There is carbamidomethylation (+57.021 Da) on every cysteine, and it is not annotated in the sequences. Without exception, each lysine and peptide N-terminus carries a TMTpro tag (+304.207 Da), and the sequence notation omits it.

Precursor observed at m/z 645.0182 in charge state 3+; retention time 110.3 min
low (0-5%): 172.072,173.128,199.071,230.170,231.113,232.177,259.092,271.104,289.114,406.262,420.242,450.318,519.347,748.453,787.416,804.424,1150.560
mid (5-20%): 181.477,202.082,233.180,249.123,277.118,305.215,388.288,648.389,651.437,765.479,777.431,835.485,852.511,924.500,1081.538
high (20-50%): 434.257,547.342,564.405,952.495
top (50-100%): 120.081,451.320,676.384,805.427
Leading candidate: EIEEFESNSLK [secure, 99%]
Modified residues: only the fixed ones; Elemental formula: C73[13C]14H139N15[15N]4O29; Stretches of unproven order: none
Interpreted peaks: 805.427 b4; 451.320 y1; 676.384 b3; 120.081 imm(F); 434.257 b1; 547.342 b2; 564.405 y2; 952.495 b5; 651.437 y3; 777.431 a4; 1081.538 b6; 305.215 tag ion; 924.500 a5; 277.118 int(EF); 202.082 int(SN); 249.123 int(EF-CO); 852.511 y5; 648.389 a3; 765.479 y4; 835.485 y5-NH3; 519.347 a2; 271.104 int(SNS-H2O); 787.416 b4-H2O; 1150.560 b7-H2O; 748.453 y4-NH3; 406.262 a1; 289.114 int(SNS); 259.092 int(EE)

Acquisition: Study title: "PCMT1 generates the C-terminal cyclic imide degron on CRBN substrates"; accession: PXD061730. The study covers Homo sapiens and Mus musculus. Experimental condition: run type: fraction series; material: hippocampus; tmt channels: wild type and Crbn knockout mice (4 each); fraction: 14. Protease for the digest: trypsin. Setup: Orbitrap Eclipse, HCD.